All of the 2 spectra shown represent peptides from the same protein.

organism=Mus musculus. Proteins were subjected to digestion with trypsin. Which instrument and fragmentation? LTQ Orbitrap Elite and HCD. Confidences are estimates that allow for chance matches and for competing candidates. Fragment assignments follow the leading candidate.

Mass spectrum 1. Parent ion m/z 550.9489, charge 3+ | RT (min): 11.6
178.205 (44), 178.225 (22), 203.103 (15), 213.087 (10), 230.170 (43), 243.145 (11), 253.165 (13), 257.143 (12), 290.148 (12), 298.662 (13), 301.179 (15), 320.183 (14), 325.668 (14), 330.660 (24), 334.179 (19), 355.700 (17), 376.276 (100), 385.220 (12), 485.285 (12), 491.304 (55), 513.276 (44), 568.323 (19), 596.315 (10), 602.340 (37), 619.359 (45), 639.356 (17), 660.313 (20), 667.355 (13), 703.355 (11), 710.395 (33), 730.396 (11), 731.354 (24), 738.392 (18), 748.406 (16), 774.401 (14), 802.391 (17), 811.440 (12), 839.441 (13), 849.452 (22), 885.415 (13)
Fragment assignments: {"230.170": "tag ion", "253.165": "b2-NH3", "257.143": "b4^2+", "301.179": "y3-H2O^2+", "330.660": "b5^2+", "376.276": "y1", "385.220": "b3", "485.285": "a4", "491.304": "y2", "513.276": "b4", "596.315": "b5-CH4SO", "602.340": "y3-NH3", "619.359": "y3", "660.313": "b5", "667.355": "b6-CH4SO", "703.355": "a6", "730.396": "y4-H2O", "731.354": "b6", "738.392": "b7-CH4SO", "748.406": "y4", "802.391": "b7", "839.441": "b8-CH4SO", "849.452": "y5", "885.415": "b8-H2O"}
Top hit: IRDQM(+15.99)AATEQDK(+229.16)
Conf.: 99%
Also possible: none in contention

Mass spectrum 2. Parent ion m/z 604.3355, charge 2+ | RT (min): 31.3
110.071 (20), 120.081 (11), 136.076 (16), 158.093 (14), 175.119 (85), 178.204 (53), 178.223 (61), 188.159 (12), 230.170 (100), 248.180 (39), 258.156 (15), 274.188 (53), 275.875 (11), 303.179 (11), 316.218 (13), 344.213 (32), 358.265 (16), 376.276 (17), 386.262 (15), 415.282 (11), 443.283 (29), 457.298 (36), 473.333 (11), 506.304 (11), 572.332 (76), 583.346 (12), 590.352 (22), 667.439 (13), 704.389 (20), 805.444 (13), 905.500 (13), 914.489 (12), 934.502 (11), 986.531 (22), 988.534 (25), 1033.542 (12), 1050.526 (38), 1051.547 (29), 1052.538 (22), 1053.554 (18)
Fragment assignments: {"120.081": "F immonium", "158.093": "y1-NH3", "175.119": "y1", "230.170": "tag ion", "274.188": "y2", "316.218": "a1", "344.213": "b1", "415.282": "a2", "443.283": "b2", "572.332": "b3-H2O", "590.352": "b3", "704.389": "b4", "805.444": "b5", "1033.542": "b7"}
Top hit: (+229.16)-NVFNTEVR
Conf.: 99%
Also possible: none in contention

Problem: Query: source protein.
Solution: Sarcoplasmic/endoplasmic reticulum calcium ATPase 1 (Atp2a1, Q8R429).

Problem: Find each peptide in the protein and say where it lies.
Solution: IRDQMAATEQDK (235-246), NVFNTEVR (453-460).

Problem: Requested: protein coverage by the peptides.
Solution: The covered part amounts to 20 of 994 residues (2%).